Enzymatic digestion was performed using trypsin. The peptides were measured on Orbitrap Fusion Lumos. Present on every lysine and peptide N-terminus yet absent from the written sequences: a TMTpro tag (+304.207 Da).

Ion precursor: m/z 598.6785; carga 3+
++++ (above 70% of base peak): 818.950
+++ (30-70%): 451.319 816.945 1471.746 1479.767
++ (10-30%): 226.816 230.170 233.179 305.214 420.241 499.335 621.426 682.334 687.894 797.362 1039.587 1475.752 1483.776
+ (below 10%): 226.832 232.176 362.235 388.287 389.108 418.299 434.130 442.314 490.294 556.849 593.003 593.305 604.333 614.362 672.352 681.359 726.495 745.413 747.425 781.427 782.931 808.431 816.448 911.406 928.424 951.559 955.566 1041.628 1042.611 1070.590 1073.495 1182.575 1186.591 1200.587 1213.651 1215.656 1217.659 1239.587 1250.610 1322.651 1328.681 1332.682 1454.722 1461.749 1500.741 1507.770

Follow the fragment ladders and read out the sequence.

Since the precursor at m/z 598.6785 has charge 3+, its neutral mass is 1793.014 Da.

b series from the N-terminal end, starting value H+ (1.007):
b1 420.241: +419.234 = D with the terminal +304.21
b3 682.334: +262.093 = a gap, perhaps D + F, or M + M
b4 797.362: +115.028 = D
b5 911.406: +114.044 = N
MH+ - H2O - last b ion: 864.60 = tentatively K(+304.21) + K(+304.21)

Combined: D{262.093}DN{864.60}. These steps give only the mass of each gap.

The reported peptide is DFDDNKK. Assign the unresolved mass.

Gap 262.093 -> FD (262.095)
Gap 864.60 -> K(+304.21)K(+304.21) (864.604)
The whole peptide comes to 1793.014 Da, against 1793.014 measured.

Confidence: 0.99
Marked peaks:
- 451.319: y1
- 499.335: y3^2+
- 420.241: b1
- 797.362: b4
- 305.214: whole tag
- 682.334: b3
- 687.894: y6^2+
- 556.849: y4^2+
- 593.003: precursor-NH3^3+
- 911.406: b5
- 672.352: b6^2+
- 614.362: y5^2+
- 442.314: y2^2+